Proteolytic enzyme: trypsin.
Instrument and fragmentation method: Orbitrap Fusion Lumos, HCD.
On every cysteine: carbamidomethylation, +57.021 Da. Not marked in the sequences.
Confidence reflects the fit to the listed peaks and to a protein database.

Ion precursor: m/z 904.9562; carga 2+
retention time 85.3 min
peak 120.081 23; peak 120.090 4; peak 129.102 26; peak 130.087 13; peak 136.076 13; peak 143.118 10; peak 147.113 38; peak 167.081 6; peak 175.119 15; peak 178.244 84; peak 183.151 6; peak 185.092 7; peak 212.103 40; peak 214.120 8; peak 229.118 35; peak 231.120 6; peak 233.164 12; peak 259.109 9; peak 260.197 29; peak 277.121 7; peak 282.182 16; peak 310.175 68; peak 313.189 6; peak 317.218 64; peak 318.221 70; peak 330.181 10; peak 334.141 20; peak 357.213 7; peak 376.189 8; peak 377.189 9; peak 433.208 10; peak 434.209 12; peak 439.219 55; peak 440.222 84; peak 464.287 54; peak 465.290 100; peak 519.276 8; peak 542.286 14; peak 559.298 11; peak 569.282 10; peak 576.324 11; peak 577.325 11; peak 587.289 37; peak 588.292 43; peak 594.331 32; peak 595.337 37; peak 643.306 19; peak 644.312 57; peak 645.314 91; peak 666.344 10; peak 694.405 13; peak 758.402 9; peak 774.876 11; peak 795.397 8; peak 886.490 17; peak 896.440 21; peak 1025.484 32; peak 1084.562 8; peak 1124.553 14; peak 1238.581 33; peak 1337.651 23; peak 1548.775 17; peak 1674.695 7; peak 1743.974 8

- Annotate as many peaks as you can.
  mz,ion
147.113,y1 +K
519.276,y5
666.344,y6 +F
795.397,y7 +E
896.440,y8 +T
1025.484,y9 +E
1124.553,y10 +V
1238.581,y11 +N
1337.651,y12 +V
1548.775,y14 +PN
774.876,y14(2+)
129.102,y1-18
130.087,y1-17
357.213,y3-18
233.164,a2
120.081,immonium F

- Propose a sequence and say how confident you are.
  IFPNVNVETEFGSEVK
Estimated probability: 99%
Other candidates: nothing close

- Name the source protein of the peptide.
  Glutamate synthase (NADPH) GltB2 subunit (Moth_1179, Q2RJ96), residues 98 to 113 (other genes whose proteins hold it: 3).

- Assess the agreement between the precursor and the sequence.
  Compared with the calculated m/z (904.9569), the error amounts to -0.8 ppm.

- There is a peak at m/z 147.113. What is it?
  m/z 147.113, ion y1, the last residue (K), charge 1+.